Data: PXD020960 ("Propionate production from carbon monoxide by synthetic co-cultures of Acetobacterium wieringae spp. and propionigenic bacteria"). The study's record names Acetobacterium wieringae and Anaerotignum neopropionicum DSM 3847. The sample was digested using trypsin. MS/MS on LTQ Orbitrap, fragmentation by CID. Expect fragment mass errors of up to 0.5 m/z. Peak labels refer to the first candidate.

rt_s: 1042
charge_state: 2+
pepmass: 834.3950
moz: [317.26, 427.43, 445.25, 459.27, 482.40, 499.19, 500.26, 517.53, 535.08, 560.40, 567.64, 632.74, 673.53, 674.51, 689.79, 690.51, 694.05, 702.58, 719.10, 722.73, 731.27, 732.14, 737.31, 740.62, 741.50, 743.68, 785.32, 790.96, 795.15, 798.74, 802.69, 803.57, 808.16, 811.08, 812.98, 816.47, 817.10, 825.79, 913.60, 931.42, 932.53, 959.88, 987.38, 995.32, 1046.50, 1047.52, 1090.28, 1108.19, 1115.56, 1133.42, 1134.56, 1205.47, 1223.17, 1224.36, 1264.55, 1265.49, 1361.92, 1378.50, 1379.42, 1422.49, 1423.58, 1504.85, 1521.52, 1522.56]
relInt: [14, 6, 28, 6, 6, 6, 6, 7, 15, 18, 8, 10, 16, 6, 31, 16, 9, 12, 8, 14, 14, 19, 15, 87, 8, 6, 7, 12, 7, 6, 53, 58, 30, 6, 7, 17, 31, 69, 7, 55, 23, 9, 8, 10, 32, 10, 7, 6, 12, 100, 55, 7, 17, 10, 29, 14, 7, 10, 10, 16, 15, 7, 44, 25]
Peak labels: 317.26 y3, 427.43 y4-H2O, 445.25 y4, 535.08 b5, 560.40 y5, 567.64 y10++, 632.74 y11++, 673.53 y6, 674.51 y6 isotope, 689.79 y12++, 719.10 b7-H2O, 731.27 y13-H2O++, 737.31 b7, 740.62 y13++, 785.32 y7-NH3, 790.96 y14++, 802.69 y7, 825.79 precursor-H2O++, 913.60 y8-H2O, 931.42 y8, 932.53 y8 isotope, 995.32 b9, 1046.50 y9, 1047.52 y9 isotope, 1090.28 b10-H2O, 1108.19 b10, 1115.56 y10-H2O, 1133.42 y10, 1134.56 y10 isotope, 1205.47 b11-H2O, 1223.17 b11, 1224.36 b11 isotope, 1264.55 y11, 1265.49 y11 isotope, 1378.50 y12, 1379.42 y12 isotope, 1422.49 b13, 1423.58 b13 isotope, 1521.52 b14, 1522.56 b14 isotope
Best match: STTNMSDEEIDKAVK
Confidence: secure
Formula: C67H114N18O29S | Calculated monoisotopic mass: 1666.7720 Da | Precursor mass error: +2.1 ppm | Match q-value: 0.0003 | Observed mass: 1666.775 Da | Residues whose order the peaks leave open: none